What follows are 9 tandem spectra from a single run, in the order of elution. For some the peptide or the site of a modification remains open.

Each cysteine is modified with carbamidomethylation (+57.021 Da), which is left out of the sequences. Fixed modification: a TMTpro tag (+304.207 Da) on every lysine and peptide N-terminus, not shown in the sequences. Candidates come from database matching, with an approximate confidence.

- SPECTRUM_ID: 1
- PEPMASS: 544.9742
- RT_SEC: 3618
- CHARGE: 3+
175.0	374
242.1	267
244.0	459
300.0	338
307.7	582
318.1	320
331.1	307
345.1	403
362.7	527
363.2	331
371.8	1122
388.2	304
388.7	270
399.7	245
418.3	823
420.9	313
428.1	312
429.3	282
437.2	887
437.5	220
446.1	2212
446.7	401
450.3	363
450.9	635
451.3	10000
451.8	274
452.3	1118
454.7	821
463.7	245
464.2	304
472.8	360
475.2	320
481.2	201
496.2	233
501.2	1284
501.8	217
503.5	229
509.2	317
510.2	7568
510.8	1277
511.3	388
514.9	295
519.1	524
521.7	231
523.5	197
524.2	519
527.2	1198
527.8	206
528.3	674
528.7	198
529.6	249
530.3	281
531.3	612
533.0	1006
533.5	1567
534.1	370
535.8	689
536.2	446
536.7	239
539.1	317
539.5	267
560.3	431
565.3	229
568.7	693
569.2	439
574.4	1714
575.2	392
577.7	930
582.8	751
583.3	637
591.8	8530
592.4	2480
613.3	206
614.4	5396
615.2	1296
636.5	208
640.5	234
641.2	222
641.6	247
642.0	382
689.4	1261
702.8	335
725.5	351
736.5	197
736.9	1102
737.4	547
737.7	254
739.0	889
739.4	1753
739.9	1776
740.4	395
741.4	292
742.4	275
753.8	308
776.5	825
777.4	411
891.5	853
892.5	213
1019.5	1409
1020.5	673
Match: IGVDSDQYK
Est. probability: 0.99
Runners-up: none found
PTMs: only the fixed ones
Precursor mass error: -0.5 ppm
Intensity explained: 55%
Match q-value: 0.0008
Annotated peaks: 371.8 y3 2+, 418.3 b1, 437.2 b6-H2O 2+, 446.1 b6 2+, 451.3 y1, 475.2 b2, 501.2 b7-H2O 2+, 510.2 b7 2+, 530.3 y6 2+, 574.4 b3, 575.2 b3 isotope, 591.8 b8 2+, 614.4 y2, 615.2 y2 isotope, 689.4 b4, 776.5 b5, 777.4 b5 isotope, 891.5 b6, 892.5 b6 isotope, 1019.5 b7, 1020.5 b7 isotope

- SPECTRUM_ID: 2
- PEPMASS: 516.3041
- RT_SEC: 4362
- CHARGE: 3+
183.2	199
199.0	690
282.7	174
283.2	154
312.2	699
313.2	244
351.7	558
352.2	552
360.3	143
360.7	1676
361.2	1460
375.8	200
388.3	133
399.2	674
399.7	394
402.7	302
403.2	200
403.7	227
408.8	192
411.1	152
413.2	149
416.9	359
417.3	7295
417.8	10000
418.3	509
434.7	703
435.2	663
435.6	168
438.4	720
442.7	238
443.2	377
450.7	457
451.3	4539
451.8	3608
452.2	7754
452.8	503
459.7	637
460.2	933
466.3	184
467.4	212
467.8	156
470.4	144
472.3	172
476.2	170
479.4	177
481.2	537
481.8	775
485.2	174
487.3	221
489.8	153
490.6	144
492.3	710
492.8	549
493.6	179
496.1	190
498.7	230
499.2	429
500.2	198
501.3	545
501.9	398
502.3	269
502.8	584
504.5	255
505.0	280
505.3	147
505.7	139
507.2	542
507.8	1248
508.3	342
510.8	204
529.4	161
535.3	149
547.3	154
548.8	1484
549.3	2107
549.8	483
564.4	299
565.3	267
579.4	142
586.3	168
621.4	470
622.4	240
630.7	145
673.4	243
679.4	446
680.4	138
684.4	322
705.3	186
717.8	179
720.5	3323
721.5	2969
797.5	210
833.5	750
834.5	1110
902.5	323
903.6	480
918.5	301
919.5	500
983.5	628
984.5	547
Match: DTYLADIK
Est. probability: 0.65
Runners-up: none found
Annotated peaks: 375.8 y4 2+, 451.3 y1, 548.8 b7 2+, 679.4 y3, 680.4 y3 isotope, 684.4 b3, 797.5 b4, 983.5 b6

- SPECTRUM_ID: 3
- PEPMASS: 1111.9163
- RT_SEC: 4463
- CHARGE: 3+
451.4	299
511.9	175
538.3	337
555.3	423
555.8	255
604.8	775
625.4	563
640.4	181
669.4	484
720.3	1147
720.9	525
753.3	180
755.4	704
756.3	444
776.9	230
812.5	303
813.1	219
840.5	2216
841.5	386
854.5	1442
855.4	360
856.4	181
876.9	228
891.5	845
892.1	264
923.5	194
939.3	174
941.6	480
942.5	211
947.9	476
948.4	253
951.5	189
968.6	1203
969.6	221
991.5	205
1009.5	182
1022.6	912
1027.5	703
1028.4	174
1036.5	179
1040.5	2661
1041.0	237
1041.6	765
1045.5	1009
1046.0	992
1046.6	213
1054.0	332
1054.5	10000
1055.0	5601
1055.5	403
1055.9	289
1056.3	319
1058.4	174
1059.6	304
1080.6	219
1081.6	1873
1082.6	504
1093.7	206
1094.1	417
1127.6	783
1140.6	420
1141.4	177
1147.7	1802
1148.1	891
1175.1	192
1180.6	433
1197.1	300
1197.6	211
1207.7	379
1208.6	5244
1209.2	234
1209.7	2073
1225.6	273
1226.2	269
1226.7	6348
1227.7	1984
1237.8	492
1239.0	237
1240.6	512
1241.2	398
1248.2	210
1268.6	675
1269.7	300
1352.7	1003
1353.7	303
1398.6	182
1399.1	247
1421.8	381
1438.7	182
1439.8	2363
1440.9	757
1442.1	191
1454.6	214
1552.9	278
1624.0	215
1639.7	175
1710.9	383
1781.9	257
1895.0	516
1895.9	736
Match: ATYDVSVSVPDGSQAISN[Deamidated]GVLQSQSSK
Est. probability: 0.98
Runners-up: none found
PTMs: deamidation on N18
Precursor mass error: +1.1 ppm
Intensity explained: 67%
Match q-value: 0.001
Annotated peaks: 451.4 y1, 625.4 y3, 640.4 b3, 720.3 y11 2+ or b11 2+, 755.4 b4, 756.3 b4 isotope, 776.9 y12 2+, 812.5 y13 2+, 840.5 y5, 841.5 y5 isotope, 854.5 b5, 855.4 b5 isotope, 891.5 b15 2+, 941.6 b6, 942.5 b6 isotope, 968.6 y6, 969.6 y6 isotope, 991.5 b17 2+, 1022.6 b7-H2O, 1040.5 b7, 1045.5 y18-H2O 2+, 1054.5 y18 2+, 1081.6 y7, 1082.6 y7 isotope, 1127.6 b8, 1147.7 y20 2+, 1180.6 y8, 1197.1 y21 2+, 1208.6 b9-H2O, 1226.7 b9, 1227.7 b9 isotope, 1237.8 y9, 1240.6 y22 2+, 1352.7 y10, 1353.7 y10 isotope, 1439.8 y11, 1440.9 y11 isotope, 1552.9 y12, 1624.0 y13, 1710.9 b14, 1781.9 b15, 1895.0 b16

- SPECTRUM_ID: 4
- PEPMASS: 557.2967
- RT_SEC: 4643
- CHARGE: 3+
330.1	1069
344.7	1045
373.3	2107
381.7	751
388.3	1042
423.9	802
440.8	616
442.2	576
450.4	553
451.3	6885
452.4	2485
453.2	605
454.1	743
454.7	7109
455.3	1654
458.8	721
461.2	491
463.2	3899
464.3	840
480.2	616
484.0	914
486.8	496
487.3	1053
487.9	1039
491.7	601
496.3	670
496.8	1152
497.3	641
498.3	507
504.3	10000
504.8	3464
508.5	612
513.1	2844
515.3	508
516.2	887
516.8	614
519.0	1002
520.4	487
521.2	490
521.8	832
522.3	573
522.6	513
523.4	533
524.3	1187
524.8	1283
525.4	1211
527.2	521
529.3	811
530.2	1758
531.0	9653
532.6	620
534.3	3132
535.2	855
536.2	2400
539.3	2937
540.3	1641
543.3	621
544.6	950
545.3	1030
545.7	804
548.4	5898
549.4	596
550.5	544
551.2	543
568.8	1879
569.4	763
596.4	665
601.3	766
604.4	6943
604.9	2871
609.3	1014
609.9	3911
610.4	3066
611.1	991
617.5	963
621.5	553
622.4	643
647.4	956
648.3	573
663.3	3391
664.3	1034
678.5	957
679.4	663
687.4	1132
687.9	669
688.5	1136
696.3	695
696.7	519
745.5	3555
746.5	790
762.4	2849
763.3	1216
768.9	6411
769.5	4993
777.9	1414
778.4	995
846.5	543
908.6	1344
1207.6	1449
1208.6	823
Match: ALAGAGYVEAPSYP
Est. probability: 0.90
Runners-up: none found
PTMs: only the fixed ones
Precursor mass error: -0.1 ppm
Intensity explained: 37%
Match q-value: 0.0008
Annotated peaks: 454.7 b7 2+, 463.2 y4, 464.3 y4 isotope, 504.3 b8 2+, 534.3 y5, 535.2 y5 isotope, 568.8 b9 2+, 604.4 b10 2+, 617.5 b4, 663.3 y6, 664.3 y6 isotope, 687.4 b12-H2O 2+, 688.5 b5, 745.5 b6, 746.5 b6 isotope, 762.4 y7, 763.3 y7 isotope, 768.9 b13-H2O 2+, 777.9 b13 2+, 908.6 b7, 1207.6 b10, 1208.6 b10 isotope

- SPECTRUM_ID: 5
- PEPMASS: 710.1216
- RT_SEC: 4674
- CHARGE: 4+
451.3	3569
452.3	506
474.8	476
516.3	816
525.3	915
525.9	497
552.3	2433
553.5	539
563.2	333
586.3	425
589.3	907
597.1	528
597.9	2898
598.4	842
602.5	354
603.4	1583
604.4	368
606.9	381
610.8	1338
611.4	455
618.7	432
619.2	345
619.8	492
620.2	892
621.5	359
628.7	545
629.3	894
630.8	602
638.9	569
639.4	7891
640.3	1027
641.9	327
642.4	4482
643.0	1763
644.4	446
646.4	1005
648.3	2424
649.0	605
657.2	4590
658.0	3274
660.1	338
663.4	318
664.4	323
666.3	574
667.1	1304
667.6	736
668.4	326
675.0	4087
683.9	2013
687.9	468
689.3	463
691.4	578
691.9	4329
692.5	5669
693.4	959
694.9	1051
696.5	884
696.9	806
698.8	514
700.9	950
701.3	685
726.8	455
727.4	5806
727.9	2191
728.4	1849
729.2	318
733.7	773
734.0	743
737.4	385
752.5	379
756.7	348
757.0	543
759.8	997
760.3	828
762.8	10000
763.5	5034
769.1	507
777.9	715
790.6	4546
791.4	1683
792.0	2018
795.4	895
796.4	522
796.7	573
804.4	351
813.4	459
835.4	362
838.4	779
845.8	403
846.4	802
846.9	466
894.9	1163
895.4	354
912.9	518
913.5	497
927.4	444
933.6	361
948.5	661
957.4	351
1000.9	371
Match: N[Deamidated]SIASGITYAVAAGNESTDASTK
Est. probability: 0.95
Runners-up: none found
PTMs: deamidation on N1
Precursor mass error: -0.5 ppm
Intensity explained: 32%
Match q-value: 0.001
Annotated peaks: 451.3 y1, 452.3 y1 isotope, 552.3 y2, 553.5 y2 isotope, 603.4 b3-NH3, 604.4 b3-NH3 isotope, 620.2 b3, 639.4 y3, 640.3 y3 isotope, 691.4 b4, 691.9 b11 2+, 727.4 b12 2+, 762.8 b13 2+, 835.4 b6, 894.9 y15 2+, 948.5 b7

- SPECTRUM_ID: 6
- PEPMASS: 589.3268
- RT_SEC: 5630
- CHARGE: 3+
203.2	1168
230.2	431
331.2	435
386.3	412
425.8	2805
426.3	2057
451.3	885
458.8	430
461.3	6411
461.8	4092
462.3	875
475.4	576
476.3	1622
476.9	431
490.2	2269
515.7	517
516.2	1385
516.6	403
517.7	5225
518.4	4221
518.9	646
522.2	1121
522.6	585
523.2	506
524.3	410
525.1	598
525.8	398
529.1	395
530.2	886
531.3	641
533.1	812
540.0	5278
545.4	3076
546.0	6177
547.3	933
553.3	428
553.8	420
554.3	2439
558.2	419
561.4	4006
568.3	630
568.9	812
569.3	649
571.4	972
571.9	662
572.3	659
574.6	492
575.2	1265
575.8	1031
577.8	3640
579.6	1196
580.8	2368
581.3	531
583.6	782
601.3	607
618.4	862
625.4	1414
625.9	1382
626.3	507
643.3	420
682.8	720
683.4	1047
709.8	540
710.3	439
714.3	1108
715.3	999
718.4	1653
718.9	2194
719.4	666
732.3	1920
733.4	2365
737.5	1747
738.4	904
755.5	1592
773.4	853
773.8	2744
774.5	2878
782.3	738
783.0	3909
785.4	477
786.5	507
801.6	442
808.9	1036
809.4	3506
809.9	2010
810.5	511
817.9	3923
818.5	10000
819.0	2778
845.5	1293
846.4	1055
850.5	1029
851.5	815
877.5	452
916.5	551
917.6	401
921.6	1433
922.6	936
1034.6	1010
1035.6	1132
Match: GVEFIAINTDAQAL
Est. probability: 0.90
Runners-up: none found
PTMs: only the fixed ones
Precursor mass error: +0.2 ppm
Intensity explained: 20%
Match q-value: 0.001
Annotated peaks: 203.2 y2, 517.7 b7 2+ or y5, 575.2 b8 2+, 618.4 y6, 625.4 b9 2+, 732.3 y7, 737.5 b4, 738.4 b4 isotope, 773.8 b12-H2O 2+, 809.4 b13-H2O 2+, 817.9 b13 2+, 845.5 y8, 850.5 b5, 921.6 b6, 922.6 b6 isotope, 1034.6 b7

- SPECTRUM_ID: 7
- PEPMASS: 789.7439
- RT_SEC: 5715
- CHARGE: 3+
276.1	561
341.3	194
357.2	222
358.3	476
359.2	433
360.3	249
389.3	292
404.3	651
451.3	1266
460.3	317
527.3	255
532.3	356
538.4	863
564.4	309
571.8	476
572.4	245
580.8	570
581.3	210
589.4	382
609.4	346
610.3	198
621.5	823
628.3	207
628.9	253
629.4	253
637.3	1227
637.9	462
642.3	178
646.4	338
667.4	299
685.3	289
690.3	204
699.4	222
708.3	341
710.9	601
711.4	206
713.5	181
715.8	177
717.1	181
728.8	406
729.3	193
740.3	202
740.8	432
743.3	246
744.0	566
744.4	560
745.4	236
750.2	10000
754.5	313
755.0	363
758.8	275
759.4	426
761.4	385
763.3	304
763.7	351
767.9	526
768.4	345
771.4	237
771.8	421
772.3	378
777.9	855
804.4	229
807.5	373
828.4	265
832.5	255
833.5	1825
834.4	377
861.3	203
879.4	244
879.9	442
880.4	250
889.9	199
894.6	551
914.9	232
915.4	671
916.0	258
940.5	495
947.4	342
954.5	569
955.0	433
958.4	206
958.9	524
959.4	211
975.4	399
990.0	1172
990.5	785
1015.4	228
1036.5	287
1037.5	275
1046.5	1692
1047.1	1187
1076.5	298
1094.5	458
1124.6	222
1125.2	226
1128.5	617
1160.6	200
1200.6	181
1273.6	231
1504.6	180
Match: VGAGPFPTELFDADGEALRT
Est. probability: 0.99
Runners-up: none found
PTMs: only the fixed ones
Precursor mass error: +0.8 ppm
Intensity explained: 41%
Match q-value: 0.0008
Annotated peaks: 276.1 y2, 389.3 y3, 404.3 b1, 460.3 y4, 532.3 b3, 637.3 b10 2+, 646.4 y6, 750.2 b19 3+, 761.4 y7, 767.9 y14 2+, 833.5 b6, 834.4 b6 isotope, 947.4 y9, 990.0 b17 2+, 1046.5 b18 2+, 1094.5 y10, 1124.6 b19 2+, 1160.6 b9, 1273.6 b10

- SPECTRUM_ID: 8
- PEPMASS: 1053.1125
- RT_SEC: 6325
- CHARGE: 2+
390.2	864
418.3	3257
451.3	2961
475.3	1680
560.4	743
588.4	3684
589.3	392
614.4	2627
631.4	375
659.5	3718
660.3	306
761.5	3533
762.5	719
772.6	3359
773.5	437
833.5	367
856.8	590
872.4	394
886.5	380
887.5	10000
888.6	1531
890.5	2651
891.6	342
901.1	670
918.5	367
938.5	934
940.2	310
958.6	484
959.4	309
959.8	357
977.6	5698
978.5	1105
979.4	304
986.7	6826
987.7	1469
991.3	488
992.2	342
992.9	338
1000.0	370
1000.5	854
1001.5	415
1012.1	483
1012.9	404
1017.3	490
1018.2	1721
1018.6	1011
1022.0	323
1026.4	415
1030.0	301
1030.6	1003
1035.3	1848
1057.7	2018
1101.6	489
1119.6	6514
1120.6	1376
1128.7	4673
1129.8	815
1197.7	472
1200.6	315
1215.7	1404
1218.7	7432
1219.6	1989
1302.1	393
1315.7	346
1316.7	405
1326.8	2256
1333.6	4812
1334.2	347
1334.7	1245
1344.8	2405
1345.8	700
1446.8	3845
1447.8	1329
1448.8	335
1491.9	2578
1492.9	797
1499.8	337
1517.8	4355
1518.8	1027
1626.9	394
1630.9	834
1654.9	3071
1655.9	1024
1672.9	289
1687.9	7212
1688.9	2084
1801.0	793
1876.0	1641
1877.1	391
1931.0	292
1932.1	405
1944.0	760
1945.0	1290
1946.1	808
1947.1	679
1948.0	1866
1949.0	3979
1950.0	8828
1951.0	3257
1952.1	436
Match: IGLALDVAASEFYK
Est. probability: 0.99
Runners-up: none found
PTMs: only the fixed ones
Precursor mass error: +1.9 ppm
Intensity explained: 75%
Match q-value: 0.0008
Annotated peaks: 390.2 a1, 418.3 b1, 451.3 y1, 475.3 b2, 588.4 b3, 589.3 b3 isotope, 614.4 y2, 631.4 a4, 659.5 b4, 660.3 b4 isotope, 761.5 y3, 762.5 y3 isotope, 772.6 b5, 773.5 b5 isotope, 872.4 y4-H2O, 887.5 b6, 888.6 b6 isotope, 890.5 y4, 891.6 y4 isotope, 958.6 a7, 977.6 y5, 978.5 y5 isotope, 986.7 b7, 987.7 b7 isotope, 1030.6 y6-H2O, 1057.7 b8, 1101.6 y7-H2O, 1119.6 y7, 1120.6 y7 isotope, 1128.7 b9, 1129.8 b9 isotope, 1197.7 b10-H2O, 1200.6 y8-H2O, 1215.7 b10, 1218.7 y8, 1219.6 y8 isotope, 1315.7 y9-H2O, 1316.7 y9-NH3, 1326.8 b11-H2O, 1333.6 y9, 1344.8 b11, 1345.8 b11 isotope, 1446.8 y10, 1447.8 y10 isotope, 1491.9 b12, 1492.9 b12 isotope, 1499.8 y11-H2O, 1517.8 y11, 1518.8 y11 isotope, 1626.9 a13, 1630.9 y12, 1654.9 b13, 1655.9 b13 isotope, 1687.9 y13, 1688.9 y13 isotope

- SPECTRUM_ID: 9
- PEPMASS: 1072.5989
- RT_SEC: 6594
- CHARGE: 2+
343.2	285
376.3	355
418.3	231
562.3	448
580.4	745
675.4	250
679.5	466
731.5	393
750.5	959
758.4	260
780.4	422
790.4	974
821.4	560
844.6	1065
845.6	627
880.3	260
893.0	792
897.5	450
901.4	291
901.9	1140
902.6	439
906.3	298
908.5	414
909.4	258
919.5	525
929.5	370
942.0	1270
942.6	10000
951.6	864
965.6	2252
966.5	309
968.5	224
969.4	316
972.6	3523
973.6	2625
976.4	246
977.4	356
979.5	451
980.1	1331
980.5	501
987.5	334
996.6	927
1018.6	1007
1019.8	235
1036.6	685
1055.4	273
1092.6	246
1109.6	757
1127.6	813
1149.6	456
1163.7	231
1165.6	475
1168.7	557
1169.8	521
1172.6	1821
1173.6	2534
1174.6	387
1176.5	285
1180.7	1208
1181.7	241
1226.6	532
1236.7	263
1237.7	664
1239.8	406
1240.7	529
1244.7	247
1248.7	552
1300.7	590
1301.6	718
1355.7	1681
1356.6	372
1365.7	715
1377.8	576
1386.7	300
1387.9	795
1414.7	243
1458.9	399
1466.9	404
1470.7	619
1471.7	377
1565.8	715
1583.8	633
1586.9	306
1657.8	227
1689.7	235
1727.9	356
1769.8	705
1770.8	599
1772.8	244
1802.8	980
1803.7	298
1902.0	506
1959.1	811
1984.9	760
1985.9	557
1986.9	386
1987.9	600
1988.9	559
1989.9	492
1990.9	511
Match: LAELLGAPVAFAQDTVGPA
Est. probability: 0.80
Runners-up: none found
Annotated peaks: 343.2 y4, 418.3 b1, 731.5 b4, 758.4 y8, 844.6 b5, 845.6 b5 isotope, 972.6 b7, 973.6 b7 isotope, 976.4 y10, 1168.7 b9, 1169.8 b9 isotope, 1172.6 y12, 1226.6 y13-NH3, 1239.8 b10, 1300.7 y14, 1386.7 b11

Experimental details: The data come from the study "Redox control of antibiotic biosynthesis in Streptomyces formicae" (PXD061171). The analysed material came from Streptomyces formicae. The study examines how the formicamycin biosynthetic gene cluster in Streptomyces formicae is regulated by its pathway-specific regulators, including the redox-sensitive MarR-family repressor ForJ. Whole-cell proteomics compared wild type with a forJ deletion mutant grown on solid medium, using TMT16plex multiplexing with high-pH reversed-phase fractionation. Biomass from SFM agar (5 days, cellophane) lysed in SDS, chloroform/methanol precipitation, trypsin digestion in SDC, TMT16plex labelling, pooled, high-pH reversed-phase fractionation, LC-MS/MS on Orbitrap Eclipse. Recorded for this sample: material: whole-cell biomass; medium: SFM agar; time: 5 days growth. Digestion: trypsin. The instrument in this experiment was Orbitrap Eclipse; ions were fragmented by CID. Fragment tolerance: 0.5 m/z.